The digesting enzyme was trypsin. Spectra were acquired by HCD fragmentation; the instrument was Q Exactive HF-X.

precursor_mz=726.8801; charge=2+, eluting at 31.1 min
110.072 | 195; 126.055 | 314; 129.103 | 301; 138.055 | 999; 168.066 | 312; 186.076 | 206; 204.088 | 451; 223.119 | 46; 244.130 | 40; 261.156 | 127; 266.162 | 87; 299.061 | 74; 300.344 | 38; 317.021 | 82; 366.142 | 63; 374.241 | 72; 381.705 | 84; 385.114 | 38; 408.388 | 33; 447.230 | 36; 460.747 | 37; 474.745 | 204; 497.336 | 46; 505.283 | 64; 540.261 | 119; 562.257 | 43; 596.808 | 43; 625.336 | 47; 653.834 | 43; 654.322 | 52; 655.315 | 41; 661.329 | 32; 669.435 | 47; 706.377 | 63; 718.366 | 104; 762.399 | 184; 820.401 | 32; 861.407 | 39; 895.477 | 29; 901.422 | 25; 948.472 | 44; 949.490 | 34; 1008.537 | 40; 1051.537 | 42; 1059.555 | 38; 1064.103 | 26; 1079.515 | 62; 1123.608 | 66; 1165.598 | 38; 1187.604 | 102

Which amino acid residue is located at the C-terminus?
Lysine, K.

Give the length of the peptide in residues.
The peptide is 12 residues long.

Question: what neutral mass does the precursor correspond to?
Result 1451.746 Da; calc: (m/z − 1.00728) × 2.

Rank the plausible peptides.
RVNAPSHWMLNK
ID confidence: 0.99

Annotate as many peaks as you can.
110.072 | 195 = imm. H; 126.055 | 314 = ?; 129.103 | 301 = y1-H2O; 138.055 | 999 = ?; 168.066 | 312 = ?; 186.076 | 206 = ?; 204.088 | 451 = ?; 223.119 | 46 = ?; 244.130 | 40 = y2-NH3; 261.156 | 127 = y2; 266.162 | 87 = ?; 299.061 | 74 = ?; 300.344 | 38 = ?; 317.021 | 82 = ?; 366.142 | 63 = ?; 374.241 | 72 = y3; 381.705 | 84 = b7 2+; 385.114 | 38 = ?; 408.388 | 33 = ?; 447.230 | 36 = ?; 460.747 | 37 = ?; 474.745 | 204 = b8 2+; 497.336 | 46 = ?; 505.283 | 64 = y4; 540.261 | 119 = b9 2+; 562.257 | 43 = ?; 596.808 | 43 = b10 2+; 625.336 | 47 = b6; 653.834 | 43 = b11 2+; 654.322 | 52 = ?; 655.315 | 41 = ?; 661.329 | 32 = ?; 669.435 | 47 = ?; 706.377 | 63 = ?; 718.366 | 104 = parent-NH3 2+; 762.399 | 184 = b7; 820.401 | 32 = ?; 861.407 | 39 = ?; 895.477 | 29 = ?; 901.422 | 25 = ?; 948.472 | 44 = b8; 949.490 | 34 = ?; 1008.537 | 40 = ?; 1051.537 | 42 = ?; 1059.555 | 38 = ?; 1064.103 | 26 = ?; 1079.515 | 62 = b9; 1123.608 | 66 = ?; 1165.598 | 38 = ?; 1187.604 | 102 = ?

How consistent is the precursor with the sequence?
The error is 0.0 ppm relative to the theoretical m/z of 726.8801.

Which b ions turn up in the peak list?
b6, b7, b8, b9, b10 and b11.

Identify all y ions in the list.
y2, y3 and y4.